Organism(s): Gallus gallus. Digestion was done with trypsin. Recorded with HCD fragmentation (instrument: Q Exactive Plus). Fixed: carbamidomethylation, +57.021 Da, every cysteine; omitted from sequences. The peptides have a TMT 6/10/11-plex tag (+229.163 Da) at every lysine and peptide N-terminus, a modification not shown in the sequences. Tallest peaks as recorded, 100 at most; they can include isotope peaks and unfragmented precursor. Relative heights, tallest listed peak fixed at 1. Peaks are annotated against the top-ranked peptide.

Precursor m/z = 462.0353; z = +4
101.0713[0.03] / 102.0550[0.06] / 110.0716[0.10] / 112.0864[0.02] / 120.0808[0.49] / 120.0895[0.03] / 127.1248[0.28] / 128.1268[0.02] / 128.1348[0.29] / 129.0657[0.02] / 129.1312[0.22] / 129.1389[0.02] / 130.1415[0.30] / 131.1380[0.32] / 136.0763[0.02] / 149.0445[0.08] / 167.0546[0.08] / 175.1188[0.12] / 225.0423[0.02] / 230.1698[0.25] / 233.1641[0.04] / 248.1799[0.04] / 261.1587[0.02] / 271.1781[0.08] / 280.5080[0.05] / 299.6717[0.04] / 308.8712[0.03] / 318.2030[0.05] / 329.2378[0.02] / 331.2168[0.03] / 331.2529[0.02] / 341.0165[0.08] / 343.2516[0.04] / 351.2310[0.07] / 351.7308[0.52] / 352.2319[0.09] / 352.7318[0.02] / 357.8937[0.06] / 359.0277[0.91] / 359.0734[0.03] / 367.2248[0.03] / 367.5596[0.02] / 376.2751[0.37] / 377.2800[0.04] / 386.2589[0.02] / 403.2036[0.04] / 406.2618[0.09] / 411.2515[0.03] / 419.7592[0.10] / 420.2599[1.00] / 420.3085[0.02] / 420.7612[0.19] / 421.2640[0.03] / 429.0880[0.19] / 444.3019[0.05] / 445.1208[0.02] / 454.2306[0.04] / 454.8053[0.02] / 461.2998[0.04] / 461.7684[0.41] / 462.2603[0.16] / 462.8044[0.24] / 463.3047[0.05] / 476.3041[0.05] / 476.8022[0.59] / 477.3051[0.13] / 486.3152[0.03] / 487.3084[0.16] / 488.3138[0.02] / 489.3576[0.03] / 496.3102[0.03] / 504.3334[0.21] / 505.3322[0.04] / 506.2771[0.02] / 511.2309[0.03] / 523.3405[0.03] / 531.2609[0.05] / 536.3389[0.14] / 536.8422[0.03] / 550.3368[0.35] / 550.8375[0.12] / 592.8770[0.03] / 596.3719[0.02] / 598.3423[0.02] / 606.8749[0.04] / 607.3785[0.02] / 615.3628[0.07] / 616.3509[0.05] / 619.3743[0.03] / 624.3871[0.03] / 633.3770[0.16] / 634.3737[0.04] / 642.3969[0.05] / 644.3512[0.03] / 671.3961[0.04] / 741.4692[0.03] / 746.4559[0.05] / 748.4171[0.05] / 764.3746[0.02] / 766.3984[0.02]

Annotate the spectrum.
376.2751 (y1+ +K), 504.3334 (y2+ +Q), 633.3770 (y3+ +E), 746.4559 (y4+ +L), 351.7308 (b2++ +KD), 420.2599 (b3++ +H), 280.5080 (b3+++), 476.8022 (b4++ +L), 318.2030 (b4+++), 550.3368 (b5++ +F), 367.2248 (b5+++), 606.8749 (b6++ +L), 671.3961 (b7++ +E), 487.3084 (y2-NH3+), 615.3628 (y3-H2O+), 616.3509 (y3-NH3+), 411.2515 (b3-H2O++), 233.1641 (LF-CO internal), 261.1587 (LF internal), 101.0713 (Q immonium), 102.0550 (E immonium), 110.0716 (H immonium), 120.0808 (F immonium), 230.1698 (whole tag), 127.1248 (reporter ion), 128.1268 (reporter ion), 128.1348 (reporter ion), 129.1312 (reporter ion), 129.1389 (reporter ion), 130.1415 (reporter ion), 131.1380 (reporter ion), 352.2319 (b2++ isotope), 352.7318 (b2++ 2nd isotope), 367.5596 (b5+++ isotope), 377.2800 (y1+ isotope), 420.7612 (b3++ isotope), 421.2640 (b3++ 2nd isotope), 477.3051 (b4++ isotope), 488.3138 (y2-NH3+ isotope), 505.3322 (y2+ isotope), 550.8375 (b5++ isotope), 607.3785 (b6++ isotope)

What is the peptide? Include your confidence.
* KDHLFLEQK | 99%

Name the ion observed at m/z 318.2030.
What appears at m/z 318.2030 is b4+++, namely the first 4 residues (KDHL), charge 3+.

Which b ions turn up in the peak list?
b2, b3, b4, b5, b6 and b7.

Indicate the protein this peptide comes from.
TSC complex subunit 1 (A0A8V1AFM6), residues 922 to 930.

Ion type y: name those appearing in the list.
y1, y2, y3 and y4.